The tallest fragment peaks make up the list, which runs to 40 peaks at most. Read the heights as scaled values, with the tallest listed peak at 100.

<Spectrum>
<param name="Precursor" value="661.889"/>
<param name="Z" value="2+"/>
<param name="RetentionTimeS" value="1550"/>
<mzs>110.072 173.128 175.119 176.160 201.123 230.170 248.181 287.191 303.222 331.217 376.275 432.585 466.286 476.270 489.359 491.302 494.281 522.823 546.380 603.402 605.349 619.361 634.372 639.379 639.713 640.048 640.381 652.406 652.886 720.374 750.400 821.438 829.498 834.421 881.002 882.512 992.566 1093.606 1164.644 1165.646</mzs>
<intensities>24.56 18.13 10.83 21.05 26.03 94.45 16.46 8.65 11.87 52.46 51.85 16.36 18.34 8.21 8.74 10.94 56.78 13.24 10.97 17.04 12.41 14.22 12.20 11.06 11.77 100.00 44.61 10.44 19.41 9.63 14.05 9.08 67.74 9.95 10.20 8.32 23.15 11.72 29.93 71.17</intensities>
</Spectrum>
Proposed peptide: [+229.1629]-TYPENLK[+229.1629] (prob. 99%)
Calculated mass: 1321.7647 Da | Intensity explained: 45% | Cleavages seen: 5 of 6 | Order not shown by the fragments: P3-E4
Identified fragments:
tag ion 230.170
a1 303.222
b1 331.217
y1 376.275
a2 466.286
b2-H2O 476.270
y2 489.359
b2 494.281
y3 603.402
prec-H2O++ 652.886
b4 720.374
y5 829.498
b5 834.421
y6 992.566

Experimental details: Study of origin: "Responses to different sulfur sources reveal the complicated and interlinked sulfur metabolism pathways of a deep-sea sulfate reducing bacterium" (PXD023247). Sample source (organism): Oceanidesulfovibrio marinus. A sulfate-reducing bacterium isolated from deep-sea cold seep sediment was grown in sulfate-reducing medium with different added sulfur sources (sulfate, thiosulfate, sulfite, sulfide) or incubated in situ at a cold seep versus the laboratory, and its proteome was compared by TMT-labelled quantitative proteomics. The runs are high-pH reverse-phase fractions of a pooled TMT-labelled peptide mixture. The proteins underwent trypsin digestion. Acquisition details: instrument Q Exactive Plus, fragmentation HCD.